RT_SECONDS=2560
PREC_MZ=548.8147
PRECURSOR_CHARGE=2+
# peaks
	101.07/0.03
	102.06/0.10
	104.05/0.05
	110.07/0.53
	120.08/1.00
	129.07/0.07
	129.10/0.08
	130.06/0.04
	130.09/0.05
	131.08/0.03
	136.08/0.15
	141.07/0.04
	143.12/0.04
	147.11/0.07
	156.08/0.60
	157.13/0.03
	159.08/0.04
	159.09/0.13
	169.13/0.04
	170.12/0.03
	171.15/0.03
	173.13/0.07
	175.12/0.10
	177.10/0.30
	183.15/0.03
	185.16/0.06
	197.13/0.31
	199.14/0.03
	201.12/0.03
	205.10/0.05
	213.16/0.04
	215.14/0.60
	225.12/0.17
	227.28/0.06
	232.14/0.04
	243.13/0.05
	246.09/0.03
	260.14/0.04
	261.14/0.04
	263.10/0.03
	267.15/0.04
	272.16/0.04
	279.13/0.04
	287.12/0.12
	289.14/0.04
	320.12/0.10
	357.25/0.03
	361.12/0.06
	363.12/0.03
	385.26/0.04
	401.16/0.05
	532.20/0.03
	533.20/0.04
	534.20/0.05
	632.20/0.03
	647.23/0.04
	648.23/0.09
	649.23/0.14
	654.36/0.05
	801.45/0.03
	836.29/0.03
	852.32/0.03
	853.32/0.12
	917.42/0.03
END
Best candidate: not identified
Observed mass: 1095.615 Da

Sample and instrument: The peptides result from digestion with trypsin. Fragmentation was done with HCD.